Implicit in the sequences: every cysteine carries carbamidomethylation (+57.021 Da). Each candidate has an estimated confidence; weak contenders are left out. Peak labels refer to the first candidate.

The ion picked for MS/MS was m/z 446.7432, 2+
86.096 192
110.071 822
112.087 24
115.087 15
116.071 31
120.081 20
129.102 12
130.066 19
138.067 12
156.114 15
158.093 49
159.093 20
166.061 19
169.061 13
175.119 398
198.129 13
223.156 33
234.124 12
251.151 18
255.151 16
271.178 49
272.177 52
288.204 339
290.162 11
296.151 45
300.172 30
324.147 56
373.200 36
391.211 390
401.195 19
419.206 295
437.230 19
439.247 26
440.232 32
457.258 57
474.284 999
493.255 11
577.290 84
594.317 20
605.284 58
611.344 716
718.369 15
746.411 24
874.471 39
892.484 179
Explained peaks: y1 +R at 175.119 | y2 +L at 288.204 | y3 +W at 474.284 | y4 +H at 611.344 | b2 +[Gln->pyro-Glu]-QG at 169.061 | b4 +LH at 419.206 | b5 +W at 605.284 | b6 +L at 718.369 | y1-NH3 at 158.093 | y2-NH3 at 271.178 | y3-NH3 at 457.258 | y4-NH3 at 594.317 | b4-H2O at 401.195 | a4 at 391.211 | a5 at 577.290 | precursor at 892.484 | internal-LH-CO at 223.156 | internal-LH at 251.151 | internal-WL-CO at 272.177 | internal-HW-CO at 296.151 | internal-WL at 300.172 | internal-HW at 324.147 | internal-LHW at 437.230 | imm. L/I at 86.096 | imm. H at 110.071 | imm. R-NH3 at 112.087 | imm. W at 159.093
Candidate sequences:
1. [Gln->pyro-Glu]-QGLHWLR (0.99)
Monoisotopic mass: 891.4715 Da
Error: +0.4 ppm
Explained intensity: 93%
Backbone bonds with an ion: 5 of 6

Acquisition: Source organism: Homo sapiens. Recorded for this sample: strain: HEK293T; material: cells; treatment: insulin; dose: 100 nM; time: 30 min; extract: anti-FLAG immunoprecipitation. The peptides result from digestion with trypsin. Analysis was carried out on Orbitrap Fusion Lumos. The peak lists were processed by MaxQuant, which moves fragments of known charge to their 1+ m/z.